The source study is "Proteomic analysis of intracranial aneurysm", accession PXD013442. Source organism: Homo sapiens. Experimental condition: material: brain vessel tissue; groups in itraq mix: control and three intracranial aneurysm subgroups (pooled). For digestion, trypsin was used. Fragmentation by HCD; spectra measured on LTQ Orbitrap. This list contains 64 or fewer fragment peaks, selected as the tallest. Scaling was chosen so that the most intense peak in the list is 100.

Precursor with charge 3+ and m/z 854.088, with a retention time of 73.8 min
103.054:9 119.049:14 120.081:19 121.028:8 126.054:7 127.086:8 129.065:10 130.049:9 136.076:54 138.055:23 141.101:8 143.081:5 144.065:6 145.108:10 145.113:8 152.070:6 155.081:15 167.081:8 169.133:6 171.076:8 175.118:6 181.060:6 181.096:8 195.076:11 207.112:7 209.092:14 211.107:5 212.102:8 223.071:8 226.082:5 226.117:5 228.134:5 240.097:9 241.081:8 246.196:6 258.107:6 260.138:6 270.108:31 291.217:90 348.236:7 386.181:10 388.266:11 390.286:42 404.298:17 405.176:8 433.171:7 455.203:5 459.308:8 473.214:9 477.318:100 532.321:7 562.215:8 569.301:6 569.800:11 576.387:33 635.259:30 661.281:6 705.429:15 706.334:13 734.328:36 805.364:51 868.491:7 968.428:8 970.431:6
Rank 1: (itraq4)-DGSC(pam)GVAYVVQEPGDYEVSVK(itraq4)
Est. probability: 70%
Measured neutral mass: 2559.242 Da
Fragment ions: 291.22 = y_1; 390.29 = y_2; 477.32 = y_3; 576.39 = y_4; 705.43 = y_5; 868.49 = y_6; 569.30 = y_9 2+; 260.14 = b_1; 635.26 = b_5; 734.33 = b_6; 805.36 = b_7; 968.43 = b_8; 459.31 = y_3-H2O; 386.18 = b_3-H2O; 706.33 = a_6; 127.09 = int. PG-CO; 155.08 = int. PG; 228.13 = int. VQ; 240.10 = int. QE-H2O; 258.11 = int. QE; 270.11 = int. PGD; 433.17 = int. PGDY; 562.22 = int. PGDYE; 661.28 = int. PGDYEV; 136.08 = Y immonium